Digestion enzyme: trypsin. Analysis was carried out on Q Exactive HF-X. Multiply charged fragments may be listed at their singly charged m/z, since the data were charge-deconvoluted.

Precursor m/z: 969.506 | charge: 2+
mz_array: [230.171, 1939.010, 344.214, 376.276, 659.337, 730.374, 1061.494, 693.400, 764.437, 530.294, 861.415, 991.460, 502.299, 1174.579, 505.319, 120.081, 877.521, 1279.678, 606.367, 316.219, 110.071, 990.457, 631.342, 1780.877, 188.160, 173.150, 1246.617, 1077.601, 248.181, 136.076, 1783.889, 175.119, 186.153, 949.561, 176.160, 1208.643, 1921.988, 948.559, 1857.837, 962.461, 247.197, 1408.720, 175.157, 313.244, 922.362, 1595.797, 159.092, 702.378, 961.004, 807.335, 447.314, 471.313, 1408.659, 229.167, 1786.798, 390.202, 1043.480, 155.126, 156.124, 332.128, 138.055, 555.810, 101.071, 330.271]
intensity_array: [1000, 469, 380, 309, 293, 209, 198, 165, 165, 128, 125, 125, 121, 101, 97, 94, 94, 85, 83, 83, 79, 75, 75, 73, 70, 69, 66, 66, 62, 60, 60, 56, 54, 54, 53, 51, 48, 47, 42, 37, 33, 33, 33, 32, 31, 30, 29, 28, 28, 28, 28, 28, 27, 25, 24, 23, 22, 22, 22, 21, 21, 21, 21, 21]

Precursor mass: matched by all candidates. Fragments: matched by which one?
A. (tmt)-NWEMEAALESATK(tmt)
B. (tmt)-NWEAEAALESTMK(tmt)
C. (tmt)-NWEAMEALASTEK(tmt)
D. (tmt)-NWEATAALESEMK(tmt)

Answer: C ((tmt)-NWEAMEALASTEK(tmt)).

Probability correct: 0.99
What each peak is: 376.28 y1, 505.32 y2, 606.37 y3, 693.40 y4, 764.44 y5, 877.52 y6, 948.56 y7, 1077.60 y8, 1208.64 y9, 1279.68 y10, 1408.72 y11, 344.21 b1, 530.29 b2, 659.34 b3, 730.37 b4, 861.42 b5, 990.46 b6, 1061.49 b7, 1174.58 b8, 1043.48 b7-H2O, 316.22 a1, 502.30 a2, 631.34 a3, 702.38 a4, 962.46 a6, 332.13 int EAM, 159.09 Imm-W, 230.17 tag ion, 949.56 y7 M+1